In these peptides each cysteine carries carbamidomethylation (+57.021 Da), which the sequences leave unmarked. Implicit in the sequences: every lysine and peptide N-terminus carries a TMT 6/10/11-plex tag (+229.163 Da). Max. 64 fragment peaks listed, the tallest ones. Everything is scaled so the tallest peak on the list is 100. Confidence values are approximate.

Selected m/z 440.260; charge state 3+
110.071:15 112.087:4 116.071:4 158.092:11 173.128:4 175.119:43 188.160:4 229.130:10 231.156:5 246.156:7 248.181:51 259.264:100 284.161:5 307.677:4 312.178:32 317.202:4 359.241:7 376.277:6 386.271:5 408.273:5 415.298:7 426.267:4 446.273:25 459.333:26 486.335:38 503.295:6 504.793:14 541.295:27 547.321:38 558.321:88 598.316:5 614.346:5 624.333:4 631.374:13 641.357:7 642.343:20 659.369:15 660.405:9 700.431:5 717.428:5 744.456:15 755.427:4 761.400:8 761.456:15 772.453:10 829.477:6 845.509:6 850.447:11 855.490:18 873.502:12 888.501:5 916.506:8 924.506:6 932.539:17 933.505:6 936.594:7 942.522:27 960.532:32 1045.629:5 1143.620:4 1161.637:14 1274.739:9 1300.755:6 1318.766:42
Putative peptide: RGDTLTSIAR
Probability: 99%
Elemental formula: C52[13C]4H100N17[15N]O18; Intensity explained: 55%; Bonds covered: 8 of 9; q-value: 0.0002; Observed mass: 1317.758 Da; Order taken from the database: G2-D3
Interpreted peaks: 112.087 is immonium R-NH3; 158.092 is y1-NH3; 175.119 is y1; 229.130 is y2-NH3; 246.156 is y2; 359.241 is y3; 386.271 is b1; 415.298 is a2; 426.267 is b2-NH3; 446.273 is y4; 541.295 is b3-NH3; 547.321 is y5; 558.321 is b3; 631.374 is a4; 641.357 is b4-H2O; 642.343 is b4-NH3; 659.369 is b4; 660.405 is y6; 744.456 is a5; 755.427 is b5-NH3; 761.456 is y7; 772.453 is b5; 845.509 is a6; 855.490 is b6-H2O; 873.502 is b6; 932.539 is a7; 933.505 is y9; 942.522 is b7-H2O; 960.532 is b7; 1318.766 is precursor

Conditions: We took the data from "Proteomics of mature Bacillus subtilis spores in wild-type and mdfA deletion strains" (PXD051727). Material from Bacillus subtilis PY79 was analysed. Experimental condition: strain: PY79; material: mature spores; extract: high pH reversed-phase peptide fraction; fraction: 7. The digestion used trypsin. The instrument was Orbitrap Fusion.